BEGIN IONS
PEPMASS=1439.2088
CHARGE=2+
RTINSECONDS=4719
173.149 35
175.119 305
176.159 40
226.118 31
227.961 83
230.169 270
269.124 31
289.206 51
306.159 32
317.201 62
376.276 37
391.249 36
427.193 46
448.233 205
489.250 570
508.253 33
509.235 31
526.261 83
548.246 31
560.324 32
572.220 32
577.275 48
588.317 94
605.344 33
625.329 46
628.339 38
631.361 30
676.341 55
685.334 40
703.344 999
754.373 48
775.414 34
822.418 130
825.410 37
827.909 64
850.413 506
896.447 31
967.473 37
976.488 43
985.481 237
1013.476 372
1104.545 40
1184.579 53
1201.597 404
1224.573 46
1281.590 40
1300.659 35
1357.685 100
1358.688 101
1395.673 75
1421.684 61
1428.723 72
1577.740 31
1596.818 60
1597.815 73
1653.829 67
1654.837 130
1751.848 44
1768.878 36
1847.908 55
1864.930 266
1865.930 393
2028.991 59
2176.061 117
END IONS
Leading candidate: [+229.1629]-SGDVDFYPNGPAAGVPGASNVVEAAMR - 99%
Share of listed intensity explained: 85%
Cleavages seen: 20 of 26
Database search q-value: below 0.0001
From protein: Vitellogenin-1 (Yp1, P02843)
Residues: 322-348
Taxon: Drosophila melanogaster
Precursor neutral mass: 2876.403 Da
Stretches of unproven order: G2-D3, P8-N9, P11-A12, G17-A18, S19-N20
Peak labels: {"y1": 175.119, "internal-GPA": 226.118, "tag ion": 230.169, "internal-PNG": 269.124, "a1": 289.206, "y2": 306.159, "b1": 317.201, "internal-PGASN": 427.193, "y4": 448.233, "b3": 489.250, "internal-PNGPAA": 508.253, "internal-PGASNV": 526.261, "a4": 560.324, "y5": 577.275, "b4": 588.317, "y6": 676.341, "b5-H2O": 685.334, "b5": 703.344, "y7": 775.414, "a6": 822.418, "b6": 850.413, "y9": 976.488, "a7": 985.481, "b7": 1013.476, "y11": 1104.545, "y12-NH3": 1184.579, "y12": 1201.597, "b9": 1224.573, "b10": 1281.590, "y13": 1300.659, "y14": 1357.685, "y14 iso1": 1358.688, "y15": 1428.723, "b14": 1577.740, "y17": 1596.818, "y17 iso1": 1597.815, "y18": 1653.829, "y18 iso1": 1654.837, "y20-NH3": 1847.908, "y20": 1864.930, "y20 iso1": 1865.930}

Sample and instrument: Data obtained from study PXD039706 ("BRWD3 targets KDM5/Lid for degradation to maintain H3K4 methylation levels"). The sample was sourced from Drosophila melanogaster. Recorded for this sample: material: embryos; time: 18-24 h after egg laying; extract: anti-HA immunoprecipitation; mixed conditions: BRWD3-HA IP and Oregon-R control IP, 3 replicates each. Peptides were generated by digestion with trypsin. Instrument = Orbitrap Fusion; fragmentation = HCD.